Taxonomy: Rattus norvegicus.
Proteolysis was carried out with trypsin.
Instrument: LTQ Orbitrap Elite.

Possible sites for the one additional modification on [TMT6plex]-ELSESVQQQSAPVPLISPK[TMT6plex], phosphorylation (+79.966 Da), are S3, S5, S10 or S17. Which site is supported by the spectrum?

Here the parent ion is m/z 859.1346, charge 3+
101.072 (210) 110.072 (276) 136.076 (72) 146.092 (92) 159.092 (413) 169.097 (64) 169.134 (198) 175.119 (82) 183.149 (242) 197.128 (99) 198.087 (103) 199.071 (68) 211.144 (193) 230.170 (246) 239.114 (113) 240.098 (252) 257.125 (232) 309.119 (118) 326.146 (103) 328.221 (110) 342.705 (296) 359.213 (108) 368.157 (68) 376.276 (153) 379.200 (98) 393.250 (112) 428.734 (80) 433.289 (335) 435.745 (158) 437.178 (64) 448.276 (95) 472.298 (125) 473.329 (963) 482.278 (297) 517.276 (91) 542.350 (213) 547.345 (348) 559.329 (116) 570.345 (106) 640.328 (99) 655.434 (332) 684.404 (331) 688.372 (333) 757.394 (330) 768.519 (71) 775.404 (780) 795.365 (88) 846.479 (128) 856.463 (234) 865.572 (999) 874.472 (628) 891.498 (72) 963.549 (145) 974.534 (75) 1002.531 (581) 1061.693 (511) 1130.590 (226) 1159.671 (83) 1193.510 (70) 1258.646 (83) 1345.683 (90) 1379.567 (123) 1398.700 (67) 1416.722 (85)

Answer: S17 ([TMT6plex]-ELSESVQQQSAPVPLIS[Phospho]PK[TMT6plex]). The ion evidence from y6^2 at 482.278, y3 at 640.328 and y6 at 963.549 matches a modified S17 and not a modification on S10. The site that agrees with b5 at 775.404, b6 at 874.472 and b7 at 1002.531 is S17 and not S5. On the basis of b5 at 775.404, b6 at 874.472 and b7 at 1002.531, the site that fits is S17, not S3.

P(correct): 99%
Identified fragments:
m/z 101.07: imm(Q)
m/z 169.10: internal AP
m/z 169.13: internal PV-CO
m/z 183.15: internal PL-CO
m/z 197.13: internal PV
m/z 211.14: internal PL
m/z 230.17: intact tag
m/z 257.13: internal QQ
m/z 328.22: y4-H3PO4^2
m/z 359.21: b1
m/z 376.28: y1
m/z 433.29: y6-H3PO4^2
m/z 472.30: b2
m/z 473.33: y2
m/z 482.28: y6^2
m/z 542.35: y3-H3PO4
m/z 559.33: b3
m/z 640.33: y3
m/z 655.43: y4-H3PO4
m/z 688.37: b4
m/z 757.39: b5-H2O
m/z 768.52: y5-H3PO4
m/z 775.40: b5
m/z 846.48: a6
m/z 856.46: b6-H2O
m/z 865.57: y6-H3PO4
m/z 874.47: b6
m/z 963.55: y6
m/z 974.53: a7
m/z 1002.53: b7
m/z 1061.69: y8-H3PO4
m/z 1130.59: b8
m/z 1159.67: y8
m/z 1258.65: b9
m/z 1345.68: b10
m/z 1398.70: b11-H2O
m/z 1416.72: b11